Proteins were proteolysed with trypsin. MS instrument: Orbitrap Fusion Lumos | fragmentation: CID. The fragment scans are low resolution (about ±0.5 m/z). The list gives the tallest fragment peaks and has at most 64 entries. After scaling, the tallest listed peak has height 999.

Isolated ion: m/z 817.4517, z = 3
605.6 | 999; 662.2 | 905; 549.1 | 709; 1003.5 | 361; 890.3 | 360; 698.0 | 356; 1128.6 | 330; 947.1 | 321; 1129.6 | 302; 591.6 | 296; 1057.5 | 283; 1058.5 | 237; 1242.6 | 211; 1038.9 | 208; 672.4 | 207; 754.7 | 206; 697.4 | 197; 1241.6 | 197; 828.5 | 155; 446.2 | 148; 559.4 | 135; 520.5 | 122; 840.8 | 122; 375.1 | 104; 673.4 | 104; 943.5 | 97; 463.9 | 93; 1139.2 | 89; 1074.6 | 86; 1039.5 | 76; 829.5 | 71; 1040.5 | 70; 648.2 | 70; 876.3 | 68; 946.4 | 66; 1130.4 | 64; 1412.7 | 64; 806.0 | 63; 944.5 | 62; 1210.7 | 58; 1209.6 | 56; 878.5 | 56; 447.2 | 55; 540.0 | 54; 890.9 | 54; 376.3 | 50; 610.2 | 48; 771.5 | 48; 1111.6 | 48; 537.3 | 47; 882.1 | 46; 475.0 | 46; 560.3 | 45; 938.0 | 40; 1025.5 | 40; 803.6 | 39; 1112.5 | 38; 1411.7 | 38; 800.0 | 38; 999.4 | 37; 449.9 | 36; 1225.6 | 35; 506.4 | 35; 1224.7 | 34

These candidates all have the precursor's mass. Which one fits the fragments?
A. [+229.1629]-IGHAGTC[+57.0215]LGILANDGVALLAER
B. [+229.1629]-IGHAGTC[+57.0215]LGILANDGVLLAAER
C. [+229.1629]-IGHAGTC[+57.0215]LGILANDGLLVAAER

It is B, [+229.1629]-IGHAGTC[+57.0215]LGILANDGVLLAAER. The counts of b and y ions that match are 23 for A, 27 for B and 23 for C.

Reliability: firm, 99%
Assignments: y3 375.1, y4 446.2, y5 559.4, y6 672.4, y7 771.5, y8 828.5, y9 943.5, y10 1057.5, y11 1128.6, y12 1241.6, y14 1411.7, b3 537.3, b7 2+ 463.9, b8 2+ 520.5, b9 2+ 549.1, b10 1209.6, b10 2+ 605.6, b11 2+ 662.2, b13 2+ 754.7, b15 2+ 840.8, b16 2+ 890.3, b17 2+ 946.4, b18 2+ 1003.5, b19 2+ 1038.9, b20 2+ 1074.6, y11-NH3 1111.6, b12 2+ or y14-H2O 2+ 697.4, y4 iso1 447.2, y5 iso1 560.3, y6 iso1 673.4, y8 iso1 829.5, y9 iso1 944.5, y10 iso1 1058.5, y11-NH3 iso1 1112.5